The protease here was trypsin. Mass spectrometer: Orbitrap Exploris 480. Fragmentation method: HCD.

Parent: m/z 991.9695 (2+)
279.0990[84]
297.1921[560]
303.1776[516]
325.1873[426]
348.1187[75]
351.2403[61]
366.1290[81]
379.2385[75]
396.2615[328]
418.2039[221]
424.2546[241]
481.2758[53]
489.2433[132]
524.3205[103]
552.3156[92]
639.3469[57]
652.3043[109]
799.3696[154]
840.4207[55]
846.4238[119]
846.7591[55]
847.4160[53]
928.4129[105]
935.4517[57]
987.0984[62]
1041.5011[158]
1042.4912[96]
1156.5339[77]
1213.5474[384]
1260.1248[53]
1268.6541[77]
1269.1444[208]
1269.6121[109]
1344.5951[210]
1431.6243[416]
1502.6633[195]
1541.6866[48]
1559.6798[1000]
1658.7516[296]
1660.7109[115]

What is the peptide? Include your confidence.
GGPIVGASMGDLEFYAN[Deamidated]GAR - 98%

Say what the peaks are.
ion	m/z
a4	297.1921
y3	303.1776
b4	325.1873
a5	396.2615
y4	418.2039
b5	424.2546
b6	481.2758
y5	489.2433
a7	524.3205
b7	552.3156
b8	639.3469
y6	652.3043
y7	799.3696
y8	928.4129
y9	1041.5011
y10	1156.5339
y11	1213.5474
y12	1344.5951
y13	1431.6243
y14	1502.6633
y15-H2O	1541.6866
y15	1559.6798
y16	1658.7516

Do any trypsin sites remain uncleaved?
No missed cleavages.

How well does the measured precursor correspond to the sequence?
Compared with the calculated m/z (991.9675), the error amounts to +2.1 ppm.